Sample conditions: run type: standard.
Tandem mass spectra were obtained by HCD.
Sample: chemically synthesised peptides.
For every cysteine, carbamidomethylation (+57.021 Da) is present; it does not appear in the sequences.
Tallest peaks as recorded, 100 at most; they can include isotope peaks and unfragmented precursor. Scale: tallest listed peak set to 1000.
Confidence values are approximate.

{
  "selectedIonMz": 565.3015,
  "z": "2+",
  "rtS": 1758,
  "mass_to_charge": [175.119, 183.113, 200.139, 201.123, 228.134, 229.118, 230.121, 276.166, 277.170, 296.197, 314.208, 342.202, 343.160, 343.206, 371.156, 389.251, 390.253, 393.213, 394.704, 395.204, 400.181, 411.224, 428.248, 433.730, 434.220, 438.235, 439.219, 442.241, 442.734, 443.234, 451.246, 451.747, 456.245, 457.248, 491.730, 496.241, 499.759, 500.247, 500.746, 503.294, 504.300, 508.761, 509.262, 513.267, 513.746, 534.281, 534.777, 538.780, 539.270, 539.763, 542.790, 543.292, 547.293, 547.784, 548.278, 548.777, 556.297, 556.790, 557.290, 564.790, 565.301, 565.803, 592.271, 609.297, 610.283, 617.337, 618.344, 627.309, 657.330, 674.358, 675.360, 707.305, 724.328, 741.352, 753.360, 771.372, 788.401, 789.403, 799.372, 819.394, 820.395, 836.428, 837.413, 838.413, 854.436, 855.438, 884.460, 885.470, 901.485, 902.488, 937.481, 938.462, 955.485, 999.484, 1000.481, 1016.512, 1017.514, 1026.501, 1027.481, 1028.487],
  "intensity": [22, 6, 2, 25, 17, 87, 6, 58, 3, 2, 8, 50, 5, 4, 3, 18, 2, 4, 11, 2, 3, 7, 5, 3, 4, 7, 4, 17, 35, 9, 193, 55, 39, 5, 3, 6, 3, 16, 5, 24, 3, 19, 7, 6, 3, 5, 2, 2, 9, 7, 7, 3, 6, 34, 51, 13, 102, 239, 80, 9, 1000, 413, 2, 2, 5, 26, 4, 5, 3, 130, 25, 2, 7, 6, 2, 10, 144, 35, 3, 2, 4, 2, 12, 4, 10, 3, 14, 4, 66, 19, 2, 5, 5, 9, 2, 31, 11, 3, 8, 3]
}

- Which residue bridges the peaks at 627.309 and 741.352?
  Measured gap 114.043 versus residue mass 114.043: a match to asparagine (N).

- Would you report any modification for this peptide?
  Nope.

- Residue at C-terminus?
  It is arginine (R).

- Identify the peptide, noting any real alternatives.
  LDLNGNNITR - 0.99

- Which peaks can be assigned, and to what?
  175.119 is y1, 200.139 is internal-LN-28, 201.123 is a2, 228.134 is internal-LN, 229.118 is b2, 230.121 is b2+i, 276.166 is y2, 277.170 is y2+i, 314.208 is a3, 342.202 is b3, 343.160 is internal-DLN, 343.206 is b3+i, 389.251 is y3, 390.253 is y3+i, 394.704 is y7^2, 395.204 is y7^2+i, 400.181 is internal-DLNG, 428.248 is a4, 438.235 is b4-18, 439.219 is b4-17, 442.241 is y8-18^2, 442.734 is y8-17^2, 443.234 is y8-17^2+i, 451.246 is y8^2, 451.747 is y8^2+i, 456.245 is b4, 457.248 is b4+i, 496.241 is b5-17, 499.759 is y9-18^2, 500.247 is y9-17^2, 500.746 is y9-17^2+i, 503.294 is y4, 504.300 is y4+i, 508.761 is y9^2, 509.262 is y9^2+i, 513.267 is b5, 556.297 is parent-18^2, 556.790 is parent-17^2, 557.290 is parent-17^2+i, 565.301 is parent^2, 565.803 is parent^2+i, 609.297 is b6-18, 610.283 is b6-17, 617.337 is y5, 618.344 is y5+i, 627.309 is b6, 657.330 is y6-17, 674.358 is y6, 675.360 is y6+i, 724.328 is b7-17, 741.352 is b7, 771.372 is y7-17, 788.401 is y7, 789.403 is y7+i, 836.428 is b8-18, 837.413 is b8-17, 838.413 is b8-17+i, 854.436 is b8, 855.438 is b8+i, 884.460 is y8-17, 885.470 is y8-17+i, 901.485 is y8, 902.488 is y8+i, 937.481 is b9-18, 938.462 is b9-17, 955.485 is b9, 999.484 is y9-17, 1000.481 is y9-17+i, 1016.512 is y9, 1017.514 is y9+i

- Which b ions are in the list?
  b2, b3, b4, b5, b6, b7, b8 and b9.